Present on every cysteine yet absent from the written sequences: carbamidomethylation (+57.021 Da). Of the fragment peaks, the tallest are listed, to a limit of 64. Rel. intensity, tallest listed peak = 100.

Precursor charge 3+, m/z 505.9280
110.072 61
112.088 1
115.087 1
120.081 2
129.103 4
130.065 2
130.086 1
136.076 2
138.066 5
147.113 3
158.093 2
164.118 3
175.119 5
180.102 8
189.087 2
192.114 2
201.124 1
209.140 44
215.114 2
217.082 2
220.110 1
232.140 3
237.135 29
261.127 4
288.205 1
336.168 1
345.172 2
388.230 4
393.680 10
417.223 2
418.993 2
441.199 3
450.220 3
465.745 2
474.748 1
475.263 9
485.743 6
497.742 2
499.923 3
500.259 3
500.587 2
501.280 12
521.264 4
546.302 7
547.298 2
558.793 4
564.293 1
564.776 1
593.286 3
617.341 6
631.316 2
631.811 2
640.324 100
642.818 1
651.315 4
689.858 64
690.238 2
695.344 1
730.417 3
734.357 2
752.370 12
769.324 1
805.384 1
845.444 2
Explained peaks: 640.324 -> y12++ | 689.858 -> y13++ | 110.072 -> imm. H | 209.140 -> a2 | 237.135 -> b2 | 501.280 -> y10++ | 393.680 -> b6++ | 475.263 -> y5 | 546.302 -> y6 | 617.341 -> y7 | 485.743 -> b8++ | 175.119 -> y1 | 388.230 -> y4 | 558.793 -> y11++ | 521.264 -> b9++ | 500.259 -> prec-NH3+++ | 499.923 -> prec-H2O+++ | 730.417 -> y8 | 593.286 -> b11++ | 450.220 -> b7++ | 232.140 -> y2 | 215.114 -> y2-NH3 | 136.076 -> imm. Y | 631.811 -> y12-NH3++ | 845.444 -> y9 | 631.316 -> y12-H2O++ | 158.093 -> y1-NH3 | 642.818 -> b12++ | 769.324 -> b6-NH3 | 336.168 -> b5++ | 564.776 -> b10++ | 112.088 -> imm. R-NH3
Candidates, best first:
  HVYDRDIAASGVGR 0.99
Mass error: +2.1 ppm; Matched intensity: 82%; Backbone bonds with an ion: 13 of 13; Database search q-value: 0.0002; Protein: Ucr-1 (WBGene00111182, A0A2A6CQV5); Measured neutral mass: 1514.762 Da; Stretches of unproven order: none

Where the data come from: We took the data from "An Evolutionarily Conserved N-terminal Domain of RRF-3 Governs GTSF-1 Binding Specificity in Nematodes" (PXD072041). The study covers Caenorhabditis briggsae and Pristionchus pacificus. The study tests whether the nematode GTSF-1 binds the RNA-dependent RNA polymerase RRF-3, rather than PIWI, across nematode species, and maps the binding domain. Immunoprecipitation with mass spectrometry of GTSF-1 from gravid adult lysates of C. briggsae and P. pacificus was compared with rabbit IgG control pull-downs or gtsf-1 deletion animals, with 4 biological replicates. Gravid adult lysate immunoprecipitation; short SDS-PAGE run, in-gel trypsin digestion, StageTip desalting; nano-LC C18 94 min gradient on Q Exactive Plus, top 10 data-dependent acquisition, label-free quantification with MaxQuant. Conditions of this sample: material: whole animals (gravid adults); genotype: wild type; treatment: IgG control (rabbit IgG); time: adult; extract: immunoprecipitation. The digestion used trypsin. Instrument used: Q Exactive Plus. Fragmentation used: HCD.